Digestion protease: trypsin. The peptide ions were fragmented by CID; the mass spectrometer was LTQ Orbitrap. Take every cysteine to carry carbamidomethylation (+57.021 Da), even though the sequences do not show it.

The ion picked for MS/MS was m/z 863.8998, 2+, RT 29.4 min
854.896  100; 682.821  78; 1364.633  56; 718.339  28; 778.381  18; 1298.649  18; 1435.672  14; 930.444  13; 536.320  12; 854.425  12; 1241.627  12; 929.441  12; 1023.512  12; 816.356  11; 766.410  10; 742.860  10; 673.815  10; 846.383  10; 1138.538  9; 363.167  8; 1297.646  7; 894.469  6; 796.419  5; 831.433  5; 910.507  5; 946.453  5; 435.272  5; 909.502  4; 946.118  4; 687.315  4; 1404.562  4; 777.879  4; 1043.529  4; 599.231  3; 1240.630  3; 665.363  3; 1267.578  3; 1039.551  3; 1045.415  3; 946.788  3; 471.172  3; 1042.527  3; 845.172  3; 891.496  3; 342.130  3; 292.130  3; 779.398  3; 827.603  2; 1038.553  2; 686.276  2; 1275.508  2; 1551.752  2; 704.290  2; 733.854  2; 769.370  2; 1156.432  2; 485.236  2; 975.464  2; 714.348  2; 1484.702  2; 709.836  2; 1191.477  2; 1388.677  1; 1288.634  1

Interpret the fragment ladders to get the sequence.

A neutral mass of 1725.785 Da follows from the precursor at m/z 863.8998 with charge 2+.

y ions read from the C-terminal end; the starting point is water plus a proton (19.018):
y ion 435.272: +416.254 = a gap (residues unknown)
y ion 536.320: +101.048 = T
y ion 665.363: +129.043 = E
y ion 766.410: +101.047 = T
y ion 894.469: +128.059 = Q
y ion 1023.512: +129.043 = E
y ion 1138.538: +115.026 = D
y ion 1267.578: +129.040 = E
y ion 1364.633: +97.055 = P
y ion 1435.672: +71.039 = A
Gap between the last y ion and the whole peptide (MH+): 291.12 = possibly Q + Y (order not shown)

Take a proton (1.007) as the start and read the b series from the N-terminus:
b2 292.130: +291.123 = possibly Q + Y (order not shown)
b3 363.167: +71.037 = A
b ion 704.290: +341.123 = a gap (residues unknown)
b ion 1191.477: +487.187 = a gap (residues unknown)

These steps get as far as [291.123]APEDEQTET[416.254], leaving the gaps open.

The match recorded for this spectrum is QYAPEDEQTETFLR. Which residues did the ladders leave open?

291.123 = QY (calculated 291.122)
416.254 = FLR (calculated 416.254)
Total: 1725.785 Da calculated, 1725.785 Da from the precursor.

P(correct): 99%
What each peak is: y3 = 435.272, y4 = 536.320, y5 = 665.363, y6 = 766.410, y7 = 894.469, y8 = 1023.512, y9 = 1138.538, y10 = 1267.578, y11 = 1364.633, y11^2 = 682.821, y12 = 1435.672, y12^2 = 718.339, b2 = 292.130, b3 = 363.167, b6 = 704.290, b10 = 1191.477, y11-H2O^2 = 673.815, b6-H2O = 686.276, b9-NH3 = 1045.415, b11-NH3 = 1275.508, precursor-H2O^2 = 854.896, int PED = 342.130, int PEDE = 471.172, int PEDEQ = 599.231